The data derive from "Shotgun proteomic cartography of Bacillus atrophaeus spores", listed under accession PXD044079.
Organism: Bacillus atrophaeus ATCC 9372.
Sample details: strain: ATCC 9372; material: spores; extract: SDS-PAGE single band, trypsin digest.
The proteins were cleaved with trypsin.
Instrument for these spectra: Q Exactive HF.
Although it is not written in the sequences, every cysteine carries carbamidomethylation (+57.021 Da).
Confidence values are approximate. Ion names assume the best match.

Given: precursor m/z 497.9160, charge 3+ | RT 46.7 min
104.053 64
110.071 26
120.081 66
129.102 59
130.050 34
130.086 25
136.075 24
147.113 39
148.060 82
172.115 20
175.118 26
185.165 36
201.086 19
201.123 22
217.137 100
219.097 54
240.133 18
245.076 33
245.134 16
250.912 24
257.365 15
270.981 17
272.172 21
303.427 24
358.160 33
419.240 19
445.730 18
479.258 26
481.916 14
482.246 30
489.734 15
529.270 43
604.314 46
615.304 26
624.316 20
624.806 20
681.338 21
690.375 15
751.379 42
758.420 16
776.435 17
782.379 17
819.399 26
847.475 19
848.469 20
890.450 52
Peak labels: {"y1": 175.118, "y2": 272.172, "y3": 419.240, "y5": 604.314, "y6": 751.379, "y8++": 482.246, "b4": 529.270, "b2-H2O": 240.133, "immonium F": 120.081}
Interpretation: EKRDPDFGQFPR (confidence 99%)
Chemical formula: C66H98N20O20; Error: -0.3 ppm; Share of listed intensity explained: 22%; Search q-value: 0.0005; Species: Bacillus atrophaeus; Order not fixed by the main ion series: E1-D4, P5-D6, G8-Q9